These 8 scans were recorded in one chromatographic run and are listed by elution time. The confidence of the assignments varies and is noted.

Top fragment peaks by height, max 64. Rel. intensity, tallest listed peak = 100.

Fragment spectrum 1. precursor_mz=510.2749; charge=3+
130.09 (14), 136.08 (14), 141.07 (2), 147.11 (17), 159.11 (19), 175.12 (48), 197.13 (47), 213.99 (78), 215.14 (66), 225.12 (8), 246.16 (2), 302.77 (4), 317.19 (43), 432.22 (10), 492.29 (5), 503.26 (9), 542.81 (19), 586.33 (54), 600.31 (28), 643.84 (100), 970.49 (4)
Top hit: ELDSTVRKPADAAR - firm, 99%
PTMs: none; Calculated monoisotopic mass: 1527.8005 Da; Precursor mass error: +1.5 ppm
Assignments:
130.09 14 unassigned
136.08 14 unassigned
141.07 2 unassigned
147.11 17 unassigned
159.11 19 unassigned
175.12 48 y1
197.13 47 unassigned
213.99 78 unassigned
215.14 66 a2
225.12 8 b2-H2O
246.16 2 y2
302.77 4 unassigned
317.19 43 y3
432.22 10 y4
492.29 5 y9^2
503.26 9 y5
542.81 19 y10^2
586.33 54 y11^2
600.31 28 y6
643.84 100 y12^2
970.49 4 unassigned

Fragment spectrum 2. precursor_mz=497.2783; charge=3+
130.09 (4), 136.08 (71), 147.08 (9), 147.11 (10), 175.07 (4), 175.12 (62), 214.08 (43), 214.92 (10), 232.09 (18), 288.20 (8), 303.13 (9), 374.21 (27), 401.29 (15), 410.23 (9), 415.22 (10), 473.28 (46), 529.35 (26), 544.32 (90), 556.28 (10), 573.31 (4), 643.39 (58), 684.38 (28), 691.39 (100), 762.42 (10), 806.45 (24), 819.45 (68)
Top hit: GERVNKYNQLLR - firm, 99%
PTMs: none; Calculated monoisotopic mass: 1488.8161 Da; Precursor mass error: -2.0 ppm
Assignments:
130.09 4 unassigned
136.08 71 imm(Y)
147.08 9 unassigned
147.11 10 unassigned
175.07 4 unassigned
175.12 62 y1
214.08 43 unassigned
214.92 10 unassigned
232.09 18 unassigned
288.20 8 y2
303.13 9 unassigned
374.21 27 unassigned
401.29 15 y3
410.23 9 unassigned
415.22 10 b7-H2O^2
473.28 46 unassigned
529.35 26 y4
544.32 90 unassigned
556.28 10 b5
573.31 4 unassigned
643.39 58 y5
684.38 28 b6
691.39 100 unassigned
762.42 10 unassigned
806.45 24 y6
819.45 68 unassigned

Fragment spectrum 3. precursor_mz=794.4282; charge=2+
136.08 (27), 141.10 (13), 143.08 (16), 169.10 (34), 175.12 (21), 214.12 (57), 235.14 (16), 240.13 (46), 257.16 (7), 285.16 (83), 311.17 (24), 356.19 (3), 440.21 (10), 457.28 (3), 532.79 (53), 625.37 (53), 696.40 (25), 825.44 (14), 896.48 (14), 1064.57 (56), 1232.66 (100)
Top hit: AAAAAPAPAAEAPAPAAAK - firm, 99%
PTMs: none; Calculated monoisotopic mass: 1586.8417 Da; Precursor mass error: +0.1 ppm
Assignments:
136.08 27 unassigned
141.10 13 int. AP-CO
143.08 16 b2
169.10 34 int. AP
175.12 21 unassigned
214.12 57 b3
235.14 16 unassigned
240.13 46 int. AAP
257.16 7 a4
285.16 83 b4
311.17 24 int. AAAP
356.19 3 b5
440.21 10 int. PAAEA
457.28 3 y5
532.79 53 y12^2
625.37 53 y7
696.40 25 y8
825.44 14 y9
896.48 14 y10
1064.57 56 y12
1232.66 100 y14

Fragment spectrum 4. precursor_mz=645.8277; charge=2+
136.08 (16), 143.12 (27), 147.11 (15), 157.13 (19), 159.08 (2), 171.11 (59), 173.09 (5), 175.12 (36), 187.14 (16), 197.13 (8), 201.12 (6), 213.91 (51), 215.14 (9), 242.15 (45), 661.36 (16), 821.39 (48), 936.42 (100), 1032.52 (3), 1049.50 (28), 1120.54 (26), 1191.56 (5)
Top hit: VAAIDC[+57.0215]GTNTIR - firm, 99%
PTMs: carbamidomethylation on C6; Calculated monoisotopic mass: 1289.6398 Da; Precursor mass error: +0.8 ppm
Assignments:
136.08 16 unassigned
143.12 27 a2
147.11 15 unassigned
157.13 19 unassigned
159.08 2 int. GT
171.11 59 b2
173.09 5 unassigned
175.12 36 y1
187.14 16 int. TI-CO
197.13 8 int. TI-H2O
201.12 6 unassigned
213.91 51 unassigned
215.14 9 int. TI
242.15 45 b3
661.36 16 y6
821.39 48 y7
936.42 100 y8
1032.52 3 unassigned
1049.50 28 y9
1120.54 26 y10
1191.56 5 y11

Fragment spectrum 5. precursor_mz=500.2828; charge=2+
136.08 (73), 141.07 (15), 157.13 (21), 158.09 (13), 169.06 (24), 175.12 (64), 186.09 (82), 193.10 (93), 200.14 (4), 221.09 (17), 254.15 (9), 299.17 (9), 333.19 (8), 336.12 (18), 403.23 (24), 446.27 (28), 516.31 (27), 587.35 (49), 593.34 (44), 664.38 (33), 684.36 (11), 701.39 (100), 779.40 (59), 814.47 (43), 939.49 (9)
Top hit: ANINALLDR - fair, 75%; ANINALIDR - speculative, 25%
Assignments (top candidate):
136.08 73 unassigned
141.07 15 unassigned
157.13 21 unassigned
158.09 13 a2
169.06 24 b2-NH3
175.12 64 y1
186.09 82 b2
193.10 93 unassigned
200.14 4 unassigned
221.09 17 unassigned
254.15 9 unassigned
299.17 9 b3
333.19 8 unassigned
336.12 18 unassigned
403.23 24 y3
446.27 28 unassigned
516.31 27 y4
587.35 49 y5
593.34 44 unassigned
664.38 33 unassigned
684.36 11 y6-NH3
701.39 100 y6
779.40 59 unassigned
814.47 43 y7
939.49 9 unassigned

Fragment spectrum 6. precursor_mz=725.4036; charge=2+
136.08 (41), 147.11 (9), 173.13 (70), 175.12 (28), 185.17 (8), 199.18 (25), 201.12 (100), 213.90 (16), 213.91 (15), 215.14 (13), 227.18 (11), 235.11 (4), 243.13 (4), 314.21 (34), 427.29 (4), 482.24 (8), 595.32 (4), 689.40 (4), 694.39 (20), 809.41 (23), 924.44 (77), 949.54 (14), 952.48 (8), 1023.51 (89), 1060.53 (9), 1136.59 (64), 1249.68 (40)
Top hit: TVILVDDVLYSGR - firm, 99%
PTMs: none; Calculated monoisotopic mass: 1448.7875 Da; Precursor mass error: +3.6 ppm
Assignments:
136.08 41 imm(Y)
147.11 9 unassigned
173.13 70 a2
175.12 28 y1
185.17 8 unassigned
199.18 25 int. IL-CO
201.12 100 b2
213.90 16 unassigned
213.91 15 unassigned
215.14 13 unassigned
227.18 11 int. IL
235.11 4 unassigned
243.13 4 unassigned
314.21 34 b3
427.29 4 b4
482.24 8 y4
595.32 4 y5
689.40 4 unassigned
694.39 20 y6
809.41 23 y7
924.44 77 y8
949.54 14 unassigned
952.48 8 unassigned
1023.51 89 y9
1060.53 9 unassigned
1136.59 64 y10
1249.68 40 y11

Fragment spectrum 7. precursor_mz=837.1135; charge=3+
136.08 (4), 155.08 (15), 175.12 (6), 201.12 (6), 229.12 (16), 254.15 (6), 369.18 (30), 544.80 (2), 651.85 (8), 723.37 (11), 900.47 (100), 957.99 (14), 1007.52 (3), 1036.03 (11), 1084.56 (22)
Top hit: IDLPGVDPATIDVDVEDRTLTVR - good, 90%
PTMs: none; Calculated monoisotopic mass: 2508.3071 Da; Precursor mass error: +4.6 ppm
Assignments:
136.08 4 unassigned
155.08 15 int. PG
175.12 6 y1
201.12 6 a2
229.12 16 b2
254.15 6 int. PGV
369.18 30 int. PGVD
544.80 2 y9^2
651.85 8 y11^2
723.37 11 y20^3
900.47 100 y16^2
957.99 14 y17^2
1007.52 3 y18^2
1036.03 11 y19^2
1084.56 22 y20^2

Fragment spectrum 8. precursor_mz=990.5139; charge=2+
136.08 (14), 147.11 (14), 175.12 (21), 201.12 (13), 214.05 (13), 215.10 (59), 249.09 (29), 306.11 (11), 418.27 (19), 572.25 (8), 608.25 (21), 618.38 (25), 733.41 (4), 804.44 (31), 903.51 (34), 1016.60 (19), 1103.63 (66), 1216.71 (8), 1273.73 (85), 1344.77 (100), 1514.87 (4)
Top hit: TM[+15.9949]GC[+57.0215]GIAGLSIVADSLSAIK - firm, 99%
PTMs: oxidation on M2 and carbamidomethylation on C4; Calculated monoisotopic mass: 1979.0067 Da; Precursor mass error: +3.3 ppm
Assignments:
136.08 14 unassigned
147.11 14 y1
175.12 21 unassigned
201.12 13 int. LS
214.05 13 unassigned
215.10 59 unassigned
249.09 29 b2
306.11 11 b3
418.27 19 y4
572.25 8 b6-CH4SO
608.25 21 unassigned
618.38 25 y6
733.41 4 y7
804.44 31 y8
903.51 34 y9
1016.60 19 y10
1103.63 66 y11
1216.71 8 y12
1273.73 85 y13
1344.77 100 y14
1514.87 4 y16

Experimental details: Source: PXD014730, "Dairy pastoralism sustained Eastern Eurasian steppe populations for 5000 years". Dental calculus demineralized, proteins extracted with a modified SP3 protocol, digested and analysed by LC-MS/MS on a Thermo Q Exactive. Sample details: organism: Homo sapiens (ancient); material: dental calculus; extract: demineralized, SP3 protein extraction. Cleavage enzyme: trypsin. The peptides were measured on Q Exactive.